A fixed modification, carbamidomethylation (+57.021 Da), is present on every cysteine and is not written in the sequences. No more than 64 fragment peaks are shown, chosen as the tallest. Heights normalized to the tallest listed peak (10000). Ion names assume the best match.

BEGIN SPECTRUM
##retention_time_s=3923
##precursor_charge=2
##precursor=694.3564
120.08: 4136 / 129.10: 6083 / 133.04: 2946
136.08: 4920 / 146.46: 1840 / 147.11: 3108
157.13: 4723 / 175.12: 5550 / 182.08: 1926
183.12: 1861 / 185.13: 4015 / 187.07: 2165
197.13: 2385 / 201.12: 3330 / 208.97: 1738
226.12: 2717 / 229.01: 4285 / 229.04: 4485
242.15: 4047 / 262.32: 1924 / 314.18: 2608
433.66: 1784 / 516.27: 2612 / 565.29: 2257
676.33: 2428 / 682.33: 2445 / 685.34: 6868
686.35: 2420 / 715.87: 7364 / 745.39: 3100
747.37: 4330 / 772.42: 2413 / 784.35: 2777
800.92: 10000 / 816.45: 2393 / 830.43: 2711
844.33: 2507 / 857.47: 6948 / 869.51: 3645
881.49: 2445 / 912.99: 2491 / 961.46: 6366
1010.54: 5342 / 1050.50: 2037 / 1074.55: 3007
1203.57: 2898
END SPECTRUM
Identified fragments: 157.13 (a2); 175.12 (y1); 185.13 (b2); 314.18 (b3); 685.34 (p-18^2); 747.37 (y6); 961.46 (y8); 1074.55 (y9); 1203.57 (y10)
Match: ALEIDVEEQVSR
Probability: 90%
Modified residues: none
Formula: C58H98N16O23
Backbone bonds with an ion: 5 of 11
Organism: Homo sapiens
Residues the ladder does not order: A1-L2, D5-V6, E7-S11

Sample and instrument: Biological source: Homo sapiens. Sarkosyl-insoluble pellets from frontal cortex of Alzheimer's disease brains were analysed by quantitative proteomics to measure amyloid-beta and tau peptides and their modifications. All runs are from AD brains; there is no control group. The sample: material: frontal cortex; clinical group: Alzheimer's disease. Digestion of the proteins employed trypsin. Instrument: Orbitrap Eclipse, HCD.